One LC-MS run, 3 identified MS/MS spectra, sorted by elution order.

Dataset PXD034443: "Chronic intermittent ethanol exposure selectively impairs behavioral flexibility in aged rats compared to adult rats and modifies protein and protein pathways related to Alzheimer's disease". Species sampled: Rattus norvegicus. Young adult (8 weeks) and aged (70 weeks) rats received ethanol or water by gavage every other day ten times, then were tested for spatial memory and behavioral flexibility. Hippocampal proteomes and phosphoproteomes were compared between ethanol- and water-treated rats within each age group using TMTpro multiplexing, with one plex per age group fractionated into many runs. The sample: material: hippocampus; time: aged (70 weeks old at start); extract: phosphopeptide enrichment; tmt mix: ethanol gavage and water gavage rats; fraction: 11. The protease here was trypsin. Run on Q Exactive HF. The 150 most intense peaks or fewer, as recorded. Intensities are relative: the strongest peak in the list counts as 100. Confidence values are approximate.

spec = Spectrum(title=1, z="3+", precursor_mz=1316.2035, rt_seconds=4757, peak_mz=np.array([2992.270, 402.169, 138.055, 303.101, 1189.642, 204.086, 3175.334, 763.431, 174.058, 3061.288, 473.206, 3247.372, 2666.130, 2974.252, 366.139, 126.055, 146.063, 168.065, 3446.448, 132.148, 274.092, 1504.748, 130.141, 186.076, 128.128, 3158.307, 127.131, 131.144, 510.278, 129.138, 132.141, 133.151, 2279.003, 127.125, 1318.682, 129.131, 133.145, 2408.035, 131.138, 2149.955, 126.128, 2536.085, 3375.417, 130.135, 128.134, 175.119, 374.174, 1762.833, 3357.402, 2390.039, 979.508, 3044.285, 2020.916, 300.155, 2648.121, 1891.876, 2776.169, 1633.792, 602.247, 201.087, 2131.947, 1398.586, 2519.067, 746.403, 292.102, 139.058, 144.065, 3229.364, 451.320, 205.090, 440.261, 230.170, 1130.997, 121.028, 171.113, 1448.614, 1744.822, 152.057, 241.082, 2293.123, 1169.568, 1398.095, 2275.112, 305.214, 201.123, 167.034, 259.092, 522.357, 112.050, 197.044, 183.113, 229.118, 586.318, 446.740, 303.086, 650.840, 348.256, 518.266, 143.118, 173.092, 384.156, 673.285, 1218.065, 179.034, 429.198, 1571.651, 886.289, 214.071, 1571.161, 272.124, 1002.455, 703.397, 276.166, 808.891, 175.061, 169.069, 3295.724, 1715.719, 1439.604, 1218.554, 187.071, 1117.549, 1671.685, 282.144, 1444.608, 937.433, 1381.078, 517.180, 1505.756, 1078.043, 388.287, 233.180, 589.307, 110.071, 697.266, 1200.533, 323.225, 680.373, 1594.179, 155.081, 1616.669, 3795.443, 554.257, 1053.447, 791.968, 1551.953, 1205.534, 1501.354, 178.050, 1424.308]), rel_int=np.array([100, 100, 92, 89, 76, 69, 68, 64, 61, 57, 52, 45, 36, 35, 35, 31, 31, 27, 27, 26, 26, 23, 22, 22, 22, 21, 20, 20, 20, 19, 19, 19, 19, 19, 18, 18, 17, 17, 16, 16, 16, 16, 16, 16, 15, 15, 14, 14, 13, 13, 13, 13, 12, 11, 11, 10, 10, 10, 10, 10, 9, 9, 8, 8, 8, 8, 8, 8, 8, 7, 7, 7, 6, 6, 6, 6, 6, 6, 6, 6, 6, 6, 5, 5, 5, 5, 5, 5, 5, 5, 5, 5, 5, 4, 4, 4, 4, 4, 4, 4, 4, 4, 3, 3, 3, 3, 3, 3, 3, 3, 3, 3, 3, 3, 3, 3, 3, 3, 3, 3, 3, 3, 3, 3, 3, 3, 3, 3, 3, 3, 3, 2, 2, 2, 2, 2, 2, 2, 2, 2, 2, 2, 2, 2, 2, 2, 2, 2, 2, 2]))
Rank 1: (ac)-MEVAEANS(ph)PTEEEEEEEEEEGEEPISEPRPHTR
Estimated confidence: very high
Alternative assignments: n/a
Precursor mass error: -0.2 ppm | Protein match: BRISC and BRCA1-A complex member 1 (Babam1, Q5XIJ6) | Residues the ladder does not order: N7-P9, G21-E22, P24-I25, P28-R29, P30-H31
Assigned peaks:
imm H: 110.07
reporter ion: 126.13
reporter ion: 127.13
reporter ion: 127.13
reporter ion: 128.13
reporter ion: 128.13
reporter ion: 129.13
reporter ion: 129.14
reporter ion: 130.14
reporter ion: 130.14
reporter ion: 131.14
reporter ion: 131.14
reporter ion: 132.14
reporter ion: 132.15
reporter ion: 133.15
reporter ion: 133.15
int. VA-CO: 143.12
a1: 146.06
int. VA: 171.11
int. AE-CO: 173.09
b1: 174.06
b1 M+1: 175.06
y1: 175.12
int. IS-H2O: 183.11
int. EG: 187.07
int. AE: 201.09
int. IS: 201.12
int. EV: 229.12
int. EE-H2O: 241.08
int. EE: 259.09
int. AEA: 272.12
y2: 276.17
int. EVA-H2O: 282.14
int. EVA: 300.16
b2: 303.10
a3: 374.17
b3-H2O: 384.16
b3: 402.17
int. EVAE: 429.20
y7^2: 446.74
b4: 473.21
y4: 510.28
int. EEEE: 517.18
y10-H2O^2: 586.32
b5: 602.25
y11-H2O^2: 650.84
b6: 673.29
int. PISEPR: 680.37
y6-NH3: 746.40
y6: 763.43
y14-NH3^2: 808.89
y16-H2O^2: 937.43
y8: 979.51
y17-NH3^2: 1002.46
y19-H2O^2: 1131.00
y10: 1189.64
y11: 1318.68
y23^2: 1398.10
y23^2 M+1: 1398.59
y24-H2O^2: 1439.60
y24^2: 1448.61
y13: 1504.75
y13 M+1: 1505.76
y14: 1633.79
y15-H2O: 1744.82
y15: 1762.83
y16: 1891.88
y17: 2020.92
y18-H2O: 2131.95
y18: 2149.96
y19: 2279.00
y20-H2O: 2390.04
y20: 2408.04
y21-H2O: 2519.07
y22-H2O: 2648.12
y22: 2666.13
y28-H3PO4: 3247.37

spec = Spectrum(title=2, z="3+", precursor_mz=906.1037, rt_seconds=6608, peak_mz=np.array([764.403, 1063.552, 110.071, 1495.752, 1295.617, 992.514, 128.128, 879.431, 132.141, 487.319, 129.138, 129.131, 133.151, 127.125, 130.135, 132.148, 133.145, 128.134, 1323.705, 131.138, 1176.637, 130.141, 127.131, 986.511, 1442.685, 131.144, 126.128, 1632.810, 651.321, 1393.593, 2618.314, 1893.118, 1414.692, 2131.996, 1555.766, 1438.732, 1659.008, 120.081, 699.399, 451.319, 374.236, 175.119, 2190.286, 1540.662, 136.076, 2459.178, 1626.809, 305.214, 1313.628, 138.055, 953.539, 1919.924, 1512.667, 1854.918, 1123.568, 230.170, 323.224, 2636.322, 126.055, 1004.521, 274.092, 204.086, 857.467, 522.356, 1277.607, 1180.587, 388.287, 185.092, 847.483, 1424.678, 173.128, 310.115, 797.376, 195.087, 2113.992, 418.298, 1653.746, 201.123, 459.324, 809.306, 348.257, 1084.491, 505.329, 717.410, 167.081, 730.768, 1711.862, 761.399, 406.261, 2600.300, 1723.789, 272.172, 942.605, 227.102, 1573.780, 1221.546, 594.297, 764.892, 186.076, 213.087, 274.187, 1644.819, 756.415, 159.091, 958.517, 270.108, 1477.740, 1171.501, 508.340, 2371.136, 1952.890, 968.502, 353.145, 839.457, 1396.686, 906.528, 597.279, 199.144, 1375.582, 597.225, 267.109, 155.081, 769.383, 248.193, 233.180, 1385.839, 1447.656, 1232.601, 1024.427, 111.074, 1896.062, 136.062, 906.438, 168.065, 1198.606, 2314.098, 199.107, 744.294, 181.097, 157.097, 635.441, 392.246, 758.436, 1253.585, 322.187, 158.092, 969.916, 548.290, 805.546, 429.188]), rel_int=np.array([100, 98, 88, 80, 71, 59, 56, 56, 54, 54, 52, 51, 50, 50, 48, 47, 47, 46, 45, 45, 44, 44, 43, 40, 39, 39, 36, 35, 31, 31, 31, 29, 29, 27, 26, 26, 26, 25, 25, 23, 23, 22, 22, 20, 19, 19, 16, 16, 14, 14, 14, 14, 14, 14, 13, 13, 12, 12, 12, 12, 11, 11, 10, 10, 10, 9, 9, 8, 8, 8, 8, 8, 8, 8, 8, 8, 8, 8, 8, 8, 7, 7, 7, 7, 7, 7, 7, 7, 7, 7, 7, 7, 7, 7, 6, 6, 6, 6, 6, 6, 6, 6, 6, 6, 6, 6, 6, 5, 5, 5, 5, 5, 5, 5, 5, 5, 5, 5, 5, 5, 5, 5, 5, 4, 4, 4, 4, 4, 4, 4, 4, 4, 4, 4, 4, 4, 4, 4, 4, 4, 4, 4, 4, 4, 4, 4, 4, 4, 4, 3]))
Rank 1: (tmtpro)-S(ph)IPDGTEHGDFLALDLGGTNFR
Estimated confidence: very high
Alternative assignments: n/a
Precursor mass error: +1.0 ppm | Protein match: Hexokinase-1 (Hk1, P05708) | Residues the ladder does not order: S1-I2, P3-D4, G5-E7, G18-N20
Assigned peaks:
imm H: 110.07
imm H M+1: 111.07
imm F: 120.08
reporter ion: 126.13
reporter ion: 127.13
reporter ion: 127.13
reporter ion: 128.13
reporter ion: 128.13
reporter ion: 129.13
reporter ion: 129.14
reporter ion: 130.14
reporter ion: 130.14
reporter ion: 131.14
reporter ion: 131.14
reporter ion: 132.14
reporter ion: 132.15
reporter ion: 133.15
reporter ion: 133.15
y1-NH3: 158.09
y1: 175.12
int. PD-CO: 185.09
int. HG: 195.09
int. PD: 213.09
int. EH: 267.11
int. PDG: 270.11
cleaved tag: 305.21
int. HGD: 310.12
y2: 322.19
b2-H3PO4: 487.32
y5: 594.30
y6: 651.32
b4-H3PO4: 699.40
b5-H3PO4: 756.42
y7: 764.40
a4: 769.38
b4: 797.38
b6-H3PO4: 857.47
y8: 879.43
b7-H3PO4: 986.51
y9: 992.51
y10: 1063.55
b7: 1084.49
b8-H3PO4: 1123.57
y11: 1176.64
b9-H3PO4: 1180.59
b8: 1221.55
b10-H3PO4: 1295.62
y12: 1323.71
b10-H2O: 1375.58
b10: 1393.59
y13: 1438.73
b11-H3PO4: 1442.69
y14-H2O: 1477.74
y14: 1495.75
a11: 1512.67
b11: 1540.66
b12-H3PO4: 1555.77
b13-H3PO4: 1626.81
y15: 1632.81
b12: 1653.75
b15-H3PO4: 1854.92
y18: 1919.92
b15: 1952.89
y20-H2O: 2113.99
y20: 2132.00

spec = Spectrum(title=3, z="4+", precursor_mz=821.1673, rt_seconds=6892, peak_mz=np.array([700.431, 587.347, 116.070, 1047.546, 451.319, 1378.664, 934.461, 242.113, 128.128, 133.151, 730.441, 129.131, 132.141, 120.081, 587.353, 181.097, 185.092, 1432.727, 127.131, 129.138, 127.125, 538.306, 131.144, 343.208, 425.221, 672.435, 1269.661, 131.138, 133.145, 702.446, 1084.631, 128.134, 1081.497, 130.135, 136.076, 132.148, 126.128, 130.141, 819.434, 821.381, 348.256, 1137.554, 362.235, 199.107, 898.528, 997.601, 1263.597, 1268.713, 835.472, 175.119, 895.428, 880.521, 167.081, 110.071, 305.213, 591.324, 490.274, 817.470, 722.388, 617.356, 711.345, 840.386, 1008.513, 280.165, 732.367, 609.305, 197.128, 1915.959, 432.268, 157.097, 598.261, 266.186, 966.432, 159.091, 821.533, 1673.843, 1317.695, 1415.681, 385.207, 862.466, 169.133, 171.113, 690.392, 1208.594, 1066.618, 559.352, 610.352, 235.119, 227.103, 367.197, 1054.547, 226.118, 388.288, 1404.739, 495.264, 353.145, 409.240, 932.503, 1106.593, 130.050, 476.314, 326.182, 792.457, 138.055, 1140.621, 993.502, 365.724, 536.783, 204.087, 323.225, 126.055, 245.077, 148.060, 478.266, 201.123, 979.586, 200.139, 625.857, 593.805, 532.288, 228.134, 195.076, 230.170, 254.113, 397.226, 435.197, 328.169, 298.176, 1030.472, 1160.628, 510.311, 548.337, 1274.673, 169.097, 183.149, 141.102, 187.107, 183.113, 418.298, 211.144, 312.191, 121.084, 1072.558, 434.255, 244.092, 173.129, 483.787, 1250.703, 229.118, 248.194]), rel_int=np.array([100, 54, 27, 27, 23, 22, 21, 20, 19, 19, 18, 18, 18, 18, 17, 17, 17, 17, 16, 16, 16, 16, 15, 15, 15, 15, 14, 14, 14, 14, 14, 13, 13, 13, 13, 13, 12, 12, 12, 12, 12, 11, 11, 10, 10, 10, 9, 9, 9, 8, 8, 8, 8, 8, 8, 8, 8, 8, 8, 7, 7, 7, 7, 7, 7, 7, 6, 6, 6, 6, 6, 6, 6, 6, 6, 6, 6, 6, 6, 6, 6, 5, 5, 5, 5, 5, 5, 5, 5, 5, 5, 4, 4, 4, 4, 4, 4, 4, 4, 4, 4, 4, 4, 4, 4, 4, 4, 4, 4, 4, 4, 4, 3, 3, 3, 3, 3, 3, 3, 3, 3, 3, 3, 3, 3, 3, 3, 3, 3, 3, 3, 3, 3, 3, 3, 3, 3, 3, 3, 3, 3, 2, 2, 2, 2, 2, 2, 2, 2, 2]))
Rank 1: (tmtpro)-GPQLPTVSPSPPVMIPTVPHAEYIEGS(ph)P
Estimated confidence: high
Alternative assignments: n/a
Precursor mass error: -0.4 ppm | Protein match: Microtubule-associated protein 6 (Map6, Q63560) | Residues the ladder does not order: P2-Q3, P5-T6, P9-S10, P11-S27
Assigned peaks:
imm H: 110.07
y1: 116.07
reporter ion: 126.13
reporter ion: 127.13
reporter ion: 127.13
reporter ion: 128.13
reporter ion: 128.13
reporter ion: 129.13
reporter ion: 129.14
reporter ion: 130.14
reporter ion: 130.14
reporter ion: 131.14
reporter ion: 131.14
reporter ion: 132.14
reporter ion: 132.15
reporter ion: 133.15
reporter ion: 133.15
imm Y: 136.08
y2-H3PO4: 185.09
y3-H3PO4: 242.11
int. PTV-H2O: 280.17
int. PTV: 298.18
cleaved tag: 305.21
int. LPT: 312.19
int. PVM: 328.17
b1: 362.24
int. PTVS: 385.21
int. PPVM: 425.22
int. PHAE: 435.20
int. PSPPV: 478.27
int. PTVPH: 532.29
int. PPVMI: 538.31
a3: 559.35
b3: 587.35
int. PHAEY: 598.26
int. PSPPVM: 609.31
a4: 672.44
b4: 700.43
int. PHAEYI: 711.35
b6-H2O: 880.52
b6: 898.53
b7-H2O: 979.59
b7: 997.60
b8-H2O: 1066.62
y10-H3PO4: 1081.50
b8: 1084.63
b20-NH3^2: 1160.63
b10-H2O: 1250.70
b10: 1268.71
y13-H3PO4: 1378.66
y18-H3PO4: 1915.96